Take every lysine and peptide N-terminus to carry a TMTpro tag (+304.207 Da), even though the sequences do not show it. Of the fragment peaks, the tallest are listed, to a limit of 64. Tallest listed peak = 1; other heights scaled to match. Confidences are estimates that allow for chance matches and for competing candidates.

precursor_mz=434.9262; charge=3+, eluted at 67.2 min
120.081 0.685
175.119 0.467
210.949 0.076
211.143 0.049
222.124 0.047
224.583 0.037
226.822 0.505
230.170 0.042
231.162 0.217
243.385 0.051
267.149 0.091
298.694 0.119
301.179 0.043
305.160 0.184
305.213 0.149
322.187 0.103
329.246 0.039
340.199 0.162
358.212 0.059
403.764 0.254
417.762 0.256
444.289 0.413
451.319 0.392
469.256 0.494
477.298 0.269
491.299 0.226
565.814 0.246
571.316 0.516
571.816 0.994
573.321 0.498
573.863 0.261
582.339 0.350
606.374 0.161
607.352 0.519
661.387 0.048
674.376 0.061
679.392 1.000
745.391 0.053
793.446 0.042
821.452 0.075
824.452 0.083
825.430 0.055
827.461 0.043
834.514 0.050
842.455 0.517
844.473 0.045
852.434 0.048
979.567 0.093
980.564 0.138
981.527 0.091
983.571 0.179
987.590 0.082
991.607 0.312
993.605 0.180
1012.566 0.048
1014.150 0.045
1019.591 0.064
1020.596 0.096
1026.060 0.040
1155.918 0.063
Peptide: RYPLFFR (confident)
Modified residues: only the fixed ones
Backbone bonds with an ion: 6 of 6
From protein: Adenylate cyclase (cyaK, Q6MJX6)
Protein positions: 331-337
Species: Bdellovibrio bacteriovorus
Order not shown by the fragments: none
Explained peaks: 120.081 -> imm. F, 175.119 -> y1+, 211.143 -> int PL, 231.162 -> b1++, 305.160 -> y2-NH3+, 305.213 -> tag ion, 322.187 -> y2+, 340.199 -> y5++, 358.212 -> int PLF, 417.762 -> b4++, 469.256 -> y3+, 491.299 -> b5++, 582.339 -> y4+, 607.352 -> b2-NH3+, 679.392 -> y5+, 825.430 -> y6-NH3+, 834.514 -> b4+, 842.455 -> y6+

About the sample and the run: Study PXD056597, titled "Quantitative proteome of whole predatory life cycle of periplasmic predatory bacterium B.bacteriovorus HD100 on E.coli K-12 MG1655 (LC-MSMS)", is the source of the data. The sample was prepared from Bdellovibrio bacteriovorus HD100. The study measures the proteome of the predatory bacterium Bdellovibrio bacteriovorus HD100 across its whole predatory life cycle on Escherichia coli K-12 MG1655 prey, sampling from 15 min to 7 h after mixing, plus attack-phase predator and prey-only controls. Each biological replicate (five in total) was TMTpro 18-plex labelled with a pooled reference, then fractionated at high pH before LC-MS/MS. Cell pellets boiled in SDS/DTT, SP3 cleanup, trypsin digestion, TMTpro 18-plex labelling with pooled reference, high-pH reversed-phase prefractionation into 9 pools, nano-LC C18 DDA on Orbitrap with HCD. The sample: strain: HD100 and K-12 MG1655; material: cell pellet; genotype: wild type; medium: Ca/HEPES buffer. Protease for the digest: trypsin. The instrument used was Orbitrap Fusion Lumos.